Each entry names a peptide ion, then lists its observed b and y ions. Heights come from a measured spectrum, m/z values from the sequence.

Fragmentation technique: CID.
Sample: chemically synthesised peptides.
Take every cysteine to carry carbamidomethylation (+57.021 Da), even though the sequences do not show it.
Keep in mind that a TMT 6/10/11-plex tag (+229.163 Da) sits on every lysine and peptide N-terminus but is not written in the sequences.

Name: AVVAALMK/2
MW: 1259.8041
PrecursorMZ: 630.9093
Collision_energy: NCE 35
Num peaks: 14
301.207 699 b1+
376.276 549 y1+
400.276 999 b2+
499.344 849 b3+
507.316 769 y2+
570.381 769 b4+
620.400 470 y3+
641.418 470 b5+
691.437 639 y4+
754.502 619 b6+
762.474 959 y5+
861.543 739 y6+
885.543 210 b7+
960.611 420 y7+

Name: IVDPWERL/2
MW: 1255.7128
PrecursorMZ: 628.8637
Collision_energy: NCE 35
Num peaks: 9
288.203 20 y2+
343.254 50 b1+
442.323 20 b2+
557.350 999 b3+
563.316 50 b7++
700.378 889 y5+
840.482 10 b5+
914.473 20 y7+
969.524 20 b6+

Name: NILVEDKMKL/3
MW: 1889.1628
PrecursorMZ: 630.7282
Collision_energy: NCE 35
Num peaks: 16
344.213 80 b1+
457.297 80 b2+
489.360 999 y2+
546.846 110 y5++
570.381 80 b3+
611.367 60 y6++
620.400 30 y3+
635.892 30 b7++
660.902 90 y7++
669.450 50 b4+
701.412 50 b8++
717.444 130 y8++
773.986 60 y9++
798.492 70 b5+
913.519 260 b6+
977.658 10 y4+

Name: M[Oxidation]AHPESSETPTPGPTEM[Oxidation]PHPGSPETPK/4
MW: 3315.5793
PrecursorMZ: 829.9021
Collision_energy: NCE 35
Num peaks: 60
376.276 30 y1+
377.206 10 b1+
400.739 10 y5++
406.202 80 b5++
449.718 30 b6++
473.328 40 y2+
493.234 40 b7++
521.293 130 y8++
557.755 240 b8++
574.376 20 y3+
583.961 30 y14+++
585.302 190 b3+
589.822 30 y9++
602.968 20 y15+++
608.279 480 b9++
635.319 330 y16+++
638.348 50 y10++
656.806 40 b10++
669.001 20 y17+++
682.354 10 b4+
701.352 260 y18+++
703.419 30 y4+
707.330 240 b11++
711.866 40 y11++
735.035 150 y19+++
755.856 30 b12++
759.344 40 b19+++
776.387 30 y12++
778.049 20 y20+++
784.367 90 b13++
791.694 40 b20+++
800.472 80 y5+
810.702 50 b21+++
811.397 110 b5+
872.063 30 b23+++
875.438 100 y14++
887.504 20 y6+
898.429 10 b6+
903.948 120 y15++
911.436 100 y24+++
944.525 30 y7+
947.938 10 b16++
948.760 10 b25+++
952.475 979 y16++
980.801 10 y26+++
985.461 10 b7+
1002.999 60 y17++
1021.456 20 b17++
1041.578 70 y8+
1051.525 999 y18++
1102.049 180 y19++
1114.504 50 b8+
1138.512 20 b19++
1166.570 30 y20++
1178.637 10 y9+
1210.086 30 y21++
1215.551 140 b9+
1253.602 40 y22++
1275.689 10 y10+
1413.652 30 b11+

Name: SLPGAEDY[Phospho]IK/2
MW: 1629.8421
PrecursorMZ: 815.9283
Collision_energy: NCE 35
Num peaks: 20
317.202 230 b1+
376.276 230 y1+
430.286 539 b2+
489.360 60 y2+
527.339 10 b3+
584.361 70 b4+
601.289 100 y8++
655.398 120 b5+
657.831 70 y9++
732.389 400 y3+
784.440 130 b6+
847.416 150 y4+
899.467 400 b7+
976.459 30 y5+
1047.496 90 y6+
1104.518 170 y7+
1142.497 50 b8+
1201.570 999 y8+
1255.581 130 b9+
1314.654 50 y9+

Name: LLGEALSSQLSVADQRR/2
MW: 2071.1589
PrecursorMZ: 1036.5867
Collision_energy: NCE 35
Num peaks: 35
343.254 70 b1+
456.338 80 b2+
459.279 450 y3+
513.360 30 b3+
536.797 10 y9++
574.306 20 y4+
642.402 200 b4+
645.343 10 y5+
680.371 10 y12++
713.440 120 b5+
715.889 30 y13++
780.410 20 y14++
808.921 50 y15++
826.524 120 b6+
831.443 20 y7+
865.463 50 y16++
913.556 90 b7+
944.527 30 y8+
949.531 270 b16++
1000.588 80 b8+
1072.586 30 y9+
1128.646 80 b9+
1159.618 20 y10+
1241.730 100 b10+
1246.650 20 y11+
1328.762 60 b11+
1359.734 20 y12+
1427.831 30 b12+
1430.771 80 y13+
1498.868 70 b13+
1613.895 999 b14+
1616.835 30 y15+
1729.919 10 y16+
1741.953 20 b15+
1898.054 200 b16+

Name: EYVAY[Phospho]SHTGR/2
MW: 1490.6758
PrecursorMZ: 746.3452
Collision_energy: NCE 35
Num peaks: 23
232.140 60 y2+
333.188 80 y3+
359.213 360 b1+
400.658 20 y6++
470.247 90 y4+
485.711 30 y8++
522.276 440 b2+
557.279 190 y5+
567.242 20 y9++
580.255 70 b7++
621.345 460 b3+
630.779 100 b8++
659.289 160 b9++
692.382 999 b4+
800.309 110 y6+
871.346 420 y7+
935.411 150 b5+
970.414 350 y8+
1022.443 60 b6+
1133.478 380 y9+
1159.502 100 b7+
1260.550 50 b8+
1317.571 130 b9+

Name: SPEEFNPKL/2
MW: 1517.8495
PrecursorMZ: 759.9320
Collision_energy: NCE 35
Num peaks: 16
317.202 360 b1+
414.255 50 b2+
489.360 60 y2+
543.298 240 b3+
586.413 859 y3+
601.835 150 y8++
672.340 320 b4+
694.385 859 b8++
700.456 250 y4+
819.409 170 b5+
847.524 340 y5+
933.452 589 b6+
976.567 250 y6+
1030.504 20 b7+
1105.609 40 y7+
1202.662 999 y8+

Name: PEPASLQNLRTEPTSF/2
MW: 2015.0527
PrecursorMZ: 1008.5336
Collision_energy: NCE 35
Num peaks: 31
451.219 70 y4+
456.266 490 b2+
553.318 20 b3+
596.801 40 y10++
624.355 80 b4+
668.383 90 b10++
681.309 10 y6+
696.859 30 y12++
711.387 70 b5+
718.907 60 b11++
780.904 10 y14++
783.428 549 b12++
824.472 80 b6+
831.954 20 b13++
837.410 60 y7+
882.478 100 b14++
925.994 150 b15++
950.494 70 y8+
952.530 100 b7+
1064.537 60 y9+
1066.573 80 b8+
1179.657 90 b9+
1192.596 70 y10+
1305.680 70 y11+
1335.758 20 b10+
1392.712 140 y12+
1436.806 10 b11+
1463.749 40 y13+
1560.802 999 y14+
1565.849 90 b12+
1689.844 50 y15+

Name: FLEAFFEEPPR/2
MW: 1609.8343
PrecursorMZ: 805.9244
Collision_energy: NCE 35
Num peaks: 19
272.172 20 y2+
369.224 869 y3+
377.239 190 b1+
490.323 160 b2+
498.267 240 y4+
619.365 420 b3+
627.310 30 y5+
690.402 250 b4+
774.378 120 y6+
837.471 300 b5+
921.446 140 y7+
984.539 200 b6+
992.484 390 y8+
1113.582 649 b7+
1121.526 210 y9+
1234.610 250 y10+
1242.624 999 b8+
1339.677 20 b9+
1436.730 20 b10+

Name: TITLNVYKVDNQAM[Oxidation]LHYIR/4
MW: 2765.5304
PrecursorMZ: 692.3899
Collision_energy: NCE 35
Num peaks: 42
288.203 53 y2+
294.666 53 y4++
331.218 53 b1+
424.726 105 y6++
444.302 158 b2+
451.266 315 y3+
459.231 105 y11+++
460.245 158 y7++
524.274 53 y8++
545.350 263 b3+
578.317 105 y12+++
581.295 421 y9++
588.325 526 y4+
632.672 210 y13+++
638.809 210 y10++
658.434 421 b4+
665.694 263 y14+++
696.437 263 b8++
701.409 368 y5+
703.709 105 y15+++
741.403 105 y16+++
745.971 421 b9++
772.477 894 b5+
775.086 105 y17+++
803.484 999 b10++
812.781 53 y18+++
827.119 158 b17+++
848.445 315 y6+
860.506 263 b11++
864.814 315 b18+++
866.972 210 y12++
871.545 526 b6+
919.482 210 y7+
924.535 315 b12++
948.504 473 y13++
960.054 736 b13++
998.038 105 y14++
1033.571 105 b14++
1034.608 158 b7+
1047.540 53 y8+
1090.114 105 b15++
1161.583 53 y9+

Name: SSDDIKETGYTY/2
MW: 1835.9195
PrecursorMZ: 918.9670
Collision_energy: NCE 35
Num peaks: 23
317.202 50 b1+
404.234 50 b2+
519.261 589 b3+
552.819 200 b6++
604.261 10 y5+
617.340 450 b7++
634.288 999 b4+
659.840 10 y9++
667.864 260 b8++
696.375 500 b9++
747.372 100 b5+
777.906 969 b10++
828.430 689 b11++
1090.562 190 y7+
1104.630 70 b6+
1203.646 839 y8+
1233.673 80 b7+
1318.673 559 y9+
1334.720 20 b8+
1391.742 20 b9+
1433.700 40 y10+
1520.732 80 y11+
1554.805 10 b10+

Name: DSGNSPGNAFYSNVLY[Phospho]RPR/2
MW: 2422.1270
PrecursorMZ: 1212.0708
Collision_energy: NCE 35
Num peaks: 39
345.197 30 b1+
428.273 10 y3+
432.229 20 b2+
489.251 20 b3+
603.294 100 b4+
671.302 50 y4+
690.326 120 b5+
733.353 20 y11++
784.387 60 y5+
787.378 40 b6+
818.885 30 y13++
844.400 30 b7+
867.412 50 y14++
883.455 20 y6+
910.928 20 y15++
958.443 90 b8+
967.949 20 y16++
996.460 10 y17++
997.498 30 y7+
1029.480 60 b9+
1039.976 999 y18++
1076.489 70 b17++
1084.530 120 y8+
1125.015 100 b18++
1176.548 130 b10+
1247.593 60 y9+
1339.612 70 b11+
1394.662 60 y10+
1426.644 30 b12+
1465.699 50 y11+
1540.687 30 b13+
1579.742 20 y12+
1636.763 80 y13+
1639.755 50 b14+
1733.816 110 y14+
1752.839 40 b15+
1820.848 40 y15+
1991.912 10 y17+
1995.869 10 b16+